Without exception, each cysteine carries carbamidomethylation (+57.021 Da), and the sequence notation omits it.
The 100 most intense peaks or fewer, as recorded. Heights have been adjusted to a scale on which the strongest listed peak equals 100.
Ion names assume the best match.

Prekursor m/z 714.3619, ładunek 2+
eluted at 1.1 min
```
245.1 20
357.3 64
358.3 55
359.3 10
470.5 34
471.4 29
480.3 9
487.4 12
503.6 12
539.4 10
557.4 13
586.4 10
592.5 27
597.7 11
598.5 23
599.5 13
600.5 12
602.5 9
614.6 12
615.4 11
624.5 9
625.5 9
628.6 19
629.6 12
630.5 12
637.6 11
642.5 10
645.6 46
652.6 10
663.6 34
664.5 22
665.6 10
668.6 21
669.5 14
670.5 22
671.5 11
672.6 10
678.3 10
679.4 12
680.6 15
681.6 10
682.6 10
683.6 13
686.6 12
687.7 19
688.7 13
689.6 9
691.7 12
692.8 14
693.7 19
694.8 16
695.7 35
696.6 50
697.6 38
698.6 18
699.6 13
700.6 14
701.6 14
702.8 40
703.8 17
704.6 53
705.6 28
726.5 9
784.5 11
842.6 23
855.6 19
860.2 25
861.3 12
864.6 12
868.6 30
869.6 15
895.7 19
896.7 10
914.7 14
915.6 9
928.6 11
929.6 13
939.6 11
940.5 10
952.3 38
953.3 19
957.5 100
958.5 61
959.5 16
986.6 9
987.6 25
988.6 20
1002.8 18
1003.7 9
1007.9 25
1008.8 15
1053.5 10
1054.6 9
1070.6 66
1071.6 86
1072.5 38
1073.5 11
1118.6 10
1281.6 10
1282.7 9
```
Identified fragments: 357.3 [y3+ +PIK], 470.5 [y4+ +L], 598.5 [y5+ +Q], 842.6 [y7+ +ED], 957.5 [y8+ +D], 1070.6 [y9+ +I], 592.5 [y10++ +I], 245.1 [b2+ +DE], 471.4 [b4+ +II], 586.4 [b5+ +D], 1071.6 [b9+], 1281.6 [b11+ +PI], 939.6 [y8-H2O+], 1053.5 [b9-H2O+], 1072.5 [b9+ M+1], 1282.7 [b11+ M+1]
Ranked matches:
  DEIIDEDQLPIK (firm, 99%)
Modified residues: none
Elemental formula: C62H102N14O24
Monoisotopic mass: 1426.7191 Da
Mass error: -6.9 ppm
Explained intensity: 27%
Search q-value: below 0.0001
Neutral mass: 1426.709 Da

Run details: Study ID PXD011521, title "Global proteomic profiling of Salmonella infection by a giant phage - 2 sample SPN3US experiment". Proteolysis: trypsin. Acquisition was done on LTQ Orbitrap Velos. Fragments were measured at unit resolution, so match them within 0.5 m/z.